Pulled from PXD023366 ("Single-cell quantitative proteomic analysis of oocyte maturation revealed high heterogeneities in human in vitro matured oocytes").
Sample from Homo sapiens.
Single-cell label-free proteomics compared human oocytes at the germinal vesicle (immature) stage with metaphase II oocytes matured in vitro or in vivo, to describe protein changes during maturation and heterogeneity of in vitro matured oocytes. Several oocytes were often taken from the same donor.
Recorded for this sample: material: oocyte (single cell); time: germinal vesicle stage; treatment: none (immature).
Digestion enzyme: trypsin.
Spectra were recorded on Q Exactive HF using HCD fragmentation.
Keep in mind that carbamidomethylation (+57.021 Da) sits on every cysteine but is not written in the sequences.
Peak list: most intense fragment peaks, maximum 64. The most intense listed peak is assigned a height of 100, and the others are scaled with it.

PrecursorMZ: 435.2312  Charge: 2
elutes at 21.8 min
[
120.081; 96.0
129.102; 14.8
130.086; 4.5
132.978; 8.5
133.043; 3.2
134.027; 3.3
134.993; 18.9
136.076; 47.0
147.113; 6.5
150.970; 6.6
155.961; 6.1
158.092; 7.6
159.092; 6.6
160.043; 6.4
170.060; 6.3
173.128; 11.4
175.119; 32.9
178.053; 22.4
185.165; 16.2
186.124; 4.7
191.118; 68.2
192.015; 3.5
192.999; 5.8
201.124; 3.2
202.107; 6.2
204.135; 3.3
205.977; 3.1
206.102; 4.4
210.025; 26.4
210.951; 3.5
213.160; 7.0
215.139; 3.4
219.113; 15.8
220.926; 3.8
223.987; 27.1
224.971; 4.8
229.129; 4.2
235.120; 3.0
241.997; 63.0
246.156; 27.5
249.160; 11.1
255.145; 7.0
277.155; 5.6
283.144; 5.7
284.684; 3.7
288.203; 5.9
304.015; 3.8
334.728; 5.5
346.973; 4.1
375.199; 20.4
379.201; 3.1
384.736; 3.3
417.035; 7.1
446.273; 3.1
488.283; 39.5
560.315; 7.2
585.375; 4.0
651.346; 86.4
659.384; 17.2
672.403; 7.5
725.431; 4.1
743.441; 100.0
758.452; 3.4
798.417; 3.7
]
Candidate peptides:
1) AFYLEAR, probability 99%
Modified residues: none; Formula: C41H60N10O11; Matched intensity: 48%; Cleavages seen: 6 of 6; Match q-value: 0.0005; Precursor neutral mass: 868.448 Da
Assigned peaks:
| m/z | ion |
|---|---|
| 120.08 | imm. F |
| 136.08 | imm. Y |
| 158.09 | y1-NH3 |
| 175.12 | y1 |
| 191.12 | a2 |
| 219.11 | b2 |
| 229.13 | y2-NH3 |
| 246.16 | y2 |
| 249.16 | internal YL-CO |
| 277.16 | internal YL |
| 375.20 | y3 |
| 488.28 | y4 |
| 651.35 | y5 |
| 798.42 | y6 |